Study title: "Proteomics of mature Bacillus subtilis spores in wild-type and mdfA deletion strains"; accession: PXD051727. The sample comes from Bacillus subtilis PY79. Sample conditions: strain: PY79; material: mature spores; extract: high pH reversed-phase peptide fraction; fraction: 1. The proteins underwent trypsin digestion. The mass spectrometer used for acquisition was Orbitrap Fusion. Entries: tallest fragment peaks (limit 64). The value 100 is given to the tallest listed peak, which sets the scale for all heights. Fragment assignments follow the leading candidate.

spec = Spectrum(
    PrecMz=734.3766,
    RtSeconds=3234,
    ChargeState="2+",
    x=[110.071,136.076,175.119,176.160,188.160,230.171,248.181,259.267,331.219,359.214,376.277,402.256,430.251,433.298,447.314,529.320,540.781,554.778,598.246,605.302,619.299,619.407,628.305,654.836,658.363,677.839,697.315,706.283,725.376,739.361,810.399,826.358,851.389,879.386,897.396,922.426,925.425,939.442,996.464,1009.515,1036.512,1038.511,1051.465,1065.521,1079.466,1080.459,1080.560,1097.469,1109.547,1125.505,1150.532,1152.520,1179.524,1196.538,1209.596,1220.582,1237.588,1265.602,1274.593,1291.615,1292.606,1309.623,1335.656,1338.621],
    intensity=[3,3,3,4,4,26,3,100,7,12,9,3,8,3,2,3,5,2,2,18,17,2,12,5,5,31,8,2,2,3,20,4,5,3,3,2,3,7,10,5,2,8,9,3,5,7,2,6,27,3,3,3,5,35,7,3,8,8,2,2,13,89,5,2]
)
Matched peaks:
y8: 739.361
y9: 810.399
y10: 939.442
y11: 1038.511
y12: 1109.547
b1: 359.214
b2: 430.251
b3: 529.320
b4: 658.363
b11: 1237.588
a1: 331.219
a2: 402.256
a11: 1209.596
prec-H2O 2+: 725.376
tag ion: 230.171
Interpretation: (tmt)-EAVEAAGGTAEVI plus a sodium ion in place of a proton (+21.982 Da), site not determined
Conf.: very likely, 90%
Protein match: Large ribosomal subunit protein uL15 (rplO, P19946) | Measured neutral mass: 1466.739 Da